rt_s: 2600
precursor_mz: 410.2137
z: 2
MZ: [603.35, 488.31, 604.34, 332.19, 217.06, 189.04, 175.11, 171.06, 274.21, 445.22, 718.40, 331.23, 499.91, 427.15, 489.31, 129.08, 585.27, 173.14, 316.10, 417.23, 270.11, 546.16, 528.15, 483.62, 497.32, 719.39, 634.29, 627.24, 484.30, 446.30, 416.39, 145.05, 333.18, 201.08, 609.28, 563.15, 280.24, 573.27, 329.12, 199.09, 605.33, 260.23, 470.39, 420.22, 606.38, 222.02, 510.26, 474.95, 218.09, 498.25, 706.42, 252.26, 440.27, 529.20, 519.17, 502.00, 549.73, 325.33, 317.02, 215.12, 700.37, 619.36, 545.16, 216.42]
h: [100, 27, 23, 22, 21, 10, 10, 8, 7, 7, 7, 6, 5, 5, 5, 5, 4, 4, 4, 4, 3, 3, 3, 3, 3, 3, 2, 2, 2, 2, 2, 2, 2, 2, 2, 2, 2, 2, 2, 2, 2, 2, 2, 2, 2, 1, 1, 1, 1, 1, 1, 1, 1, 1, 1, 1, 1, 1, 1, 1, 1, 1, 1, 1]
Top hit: TDDLTVR (0.99)
Chemical formula: C33H58N10O14; Monoisotopic mass: 818.4134 Da; Precursor mass error: -0.7 ppm; Source protein: Uncharacterized protein (B9G79_14770, A0A1Z3NBB9)
Labelled peaks:
175.11 y1 +R
274.21 y2 +V
488.31 y4 +LT
603.35 y5 +D
718.40 y6 +D
217.06 b2 +TD
332.19 b3 +D
445.22 b4 +L
546.16 b5 +T
585.27 y5-18
427.15 b4-18
528.15 b5-18
627.24 b6-18
189.04 a2
417.23 a4
446.30 b4+i
489.31 y4+i
529.20 b5-18+i
604.34 y5+i
719.39 y6+i

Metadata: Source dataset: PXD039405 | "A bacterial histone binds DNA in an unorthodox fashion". Sample conditions: organism: Bdellovibrio bacteriovorus; material: cells; extract: sucrose gradient top fraction (soluble cytosolic proteins); method: LTQ Orbitrap Velos, CID, 120 min stepped gradient. Protein cleavage by trypsin. Ion dissociation was performed by CID. MS2 resolution: low (0.5 m/z tolerance).